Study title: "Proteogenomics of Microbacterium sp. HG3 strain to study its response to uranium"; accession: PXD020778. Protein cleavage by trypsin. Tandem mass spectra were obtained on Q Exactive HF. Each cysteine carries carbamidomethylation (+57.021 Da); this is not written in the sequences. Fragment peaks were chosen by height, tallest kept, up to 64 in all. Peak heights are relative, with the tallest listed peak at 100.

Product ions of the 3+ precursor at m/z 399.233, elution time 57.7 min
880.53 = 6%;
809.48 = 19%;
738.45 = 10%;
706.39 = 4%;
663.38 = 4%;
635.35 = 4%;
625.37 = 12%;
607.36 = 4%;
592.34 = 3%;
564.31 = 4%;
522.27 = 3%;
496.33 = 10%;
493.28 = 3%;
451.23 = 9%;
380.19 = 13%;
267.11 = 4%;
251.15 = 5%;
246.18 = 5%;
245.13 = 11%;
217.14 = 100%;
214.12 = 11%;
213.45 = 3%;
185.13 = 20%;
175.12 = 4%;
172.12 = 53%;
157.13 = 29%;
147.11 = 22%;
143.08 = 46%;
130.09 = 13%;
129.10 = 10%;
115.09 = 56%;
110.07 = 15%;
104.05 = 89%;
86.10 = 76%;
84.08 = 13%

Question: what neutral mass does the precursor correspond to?
The calculation (m/z − 1.00728) × 3 returns 1194.677 Da.

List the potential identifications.
MLAAALEHIVK [0.99]

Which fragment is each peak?
- 217.14: a2
- 104.05: imm M
- 86.10: imm L/I
- 115.09: int AA-CO
- 143.08: int AA
- 157.13: int LA-CO
- 147.11: y1
- 185.13: int LA
- 809.48: y7
- 110.07: imm H
- 380.19: int LEH
- 84.08: imm K-NH3
- 130.09: y1-NH3
- 625.37: y5
- 214.12: int AAA
- 245.13: b2
- 129.10: y1-H2O
- 496.33: y4
- 738.45: y6
- 451.23: int ALEH
- 880.53: y8
- 251.15: int HI
- 246.18: y2
- 267.11: int EH
- 607.36: y5-H2O
- 493.28: int LEHI

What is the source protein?
RNA-binding protein (NMQ05_09680, A0ACD4B1L2, Microbacterium maritypicum), residues 1 to 11.

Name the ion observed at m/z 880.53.
The identity of the m/z 880.53 peak is y8: the last 8 residues (AALEHIVK), charge 1+.